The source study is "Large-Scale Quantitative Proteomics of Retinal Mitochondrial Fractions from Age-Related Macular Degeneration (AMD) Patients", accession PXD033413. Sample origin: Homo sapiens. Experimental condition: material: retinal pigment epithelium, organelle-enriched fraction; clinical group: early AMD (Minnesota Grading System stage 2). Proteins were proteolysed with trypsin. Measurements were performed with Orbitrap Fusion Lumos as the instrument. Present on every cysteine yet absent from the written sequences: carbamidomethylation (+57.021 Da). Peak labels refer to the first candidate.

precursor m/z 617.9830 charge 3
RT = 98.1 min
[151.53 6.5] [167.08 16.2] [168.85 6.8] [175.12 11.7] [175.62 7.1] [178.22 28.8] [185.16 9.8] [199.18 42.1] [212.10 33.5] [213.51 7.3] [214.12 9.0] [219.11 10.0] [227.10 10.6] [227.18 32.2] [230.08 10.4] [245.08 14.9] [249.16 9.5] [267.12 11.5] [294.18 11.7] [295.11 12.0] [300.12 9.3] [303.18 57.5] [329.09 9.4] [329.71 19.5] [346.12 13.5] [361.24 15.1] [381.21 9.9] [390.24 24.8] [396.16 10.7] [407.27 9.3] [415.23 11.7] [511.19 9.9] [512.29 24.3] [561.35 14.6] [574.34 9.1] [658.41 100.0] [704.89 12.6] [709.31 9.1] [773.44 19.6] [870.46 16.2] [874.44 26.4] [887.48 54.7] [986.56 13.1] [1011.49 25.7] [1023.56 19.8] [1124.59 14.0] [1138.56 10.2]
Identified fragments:
m/z 361.24: y3 +TIK
m/z 561.35: y5 +SL
m/z 658.41: y6 +P
m/z 329.71: y6++
m/z 773.44: y7 +D
m/z 887.48: y8 +N
m/z 986.56: y9 +V
m/z 227.18: b2 +IL
m/z 390.24: b3 +Y
m/z 870.46: y8-NH3
m/z 199.18: a2
m/z 214.12: internal VN
m/z 230.08: internal ND
m/z 245.08: internal DE
m/z 267.12: internal YM-CO
m/z 295.11: internal YM
m/z 300.12: internal DPS
m/z 346.12: internal TDE
m/z 511.19: internal YMTD
Call: ILYMTDEVNDPSLTIK
Match confidence: 0.99
PTMs: none
Error: -3.5 ppm
Share of listed intensity explained: 51%
Bond coverage: 8 of 15
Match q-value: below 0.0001
From protein: Cytochrome c oxidase subunit 2 (MT-CO2, P00403)